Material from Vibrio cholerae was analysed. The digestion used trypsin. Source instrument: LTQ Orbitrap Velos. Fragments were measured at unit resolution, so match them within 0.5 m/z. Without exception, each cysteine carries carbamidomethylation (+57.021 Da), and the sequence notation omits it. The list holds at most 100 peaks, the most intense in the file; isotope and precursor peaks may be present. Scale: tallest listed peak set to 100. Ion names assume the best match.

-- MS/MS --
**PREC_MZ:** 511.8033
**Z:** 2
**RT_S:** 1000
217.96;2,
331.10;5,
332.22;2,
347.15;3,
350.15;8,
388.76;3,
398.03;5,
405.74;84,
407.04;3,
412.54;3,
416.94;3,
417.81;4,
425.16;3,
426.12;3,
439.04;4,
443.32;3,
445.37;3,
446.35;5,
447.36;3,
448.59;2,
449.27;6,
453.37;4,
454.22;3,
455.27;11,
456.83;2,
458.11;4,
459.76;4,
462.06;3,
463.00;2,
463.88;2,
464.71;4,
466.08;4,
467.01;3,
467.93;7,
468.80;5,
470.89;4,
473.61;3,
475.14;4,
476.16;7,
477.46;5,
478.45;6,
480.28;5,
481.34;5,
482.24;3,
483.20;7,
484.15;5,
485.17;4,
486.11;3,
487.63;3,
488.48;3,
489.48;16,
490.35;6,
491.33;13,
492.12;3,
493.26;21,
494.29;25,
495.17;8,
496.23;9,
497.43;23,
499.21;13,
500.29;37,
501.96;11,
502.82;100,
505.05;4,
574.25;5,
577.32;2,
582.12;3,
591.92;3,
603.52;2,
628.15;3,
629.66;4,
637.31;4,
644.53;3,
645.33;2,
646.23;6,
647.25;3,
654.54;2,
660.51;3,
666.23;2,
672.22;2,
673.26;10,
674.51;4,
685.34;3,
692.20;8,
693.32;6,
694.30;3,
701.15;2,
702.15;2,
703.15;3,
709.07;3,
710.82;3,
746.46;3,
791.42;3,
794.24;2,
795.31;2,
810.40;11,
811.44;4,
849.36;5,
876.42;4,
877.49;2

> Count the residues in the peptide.
Residue count: 9.

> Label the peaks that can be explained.
331.10  y3 +IAK
574.25  y5 +QD
673.26  y6 +V
810.40  y7 +H
405.74  y7++
455.27  y8++ +V
350.15  b3 +LVH
449.27  b4 +V
577.32  b5 +Q
692.20  b6 +D
876.42  b8 +IA
502.82  parent-H2O++
811.44  y7 isotope
877.49  b8 isotope

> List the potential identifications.
LVHVQDIAK
How sure: 0.99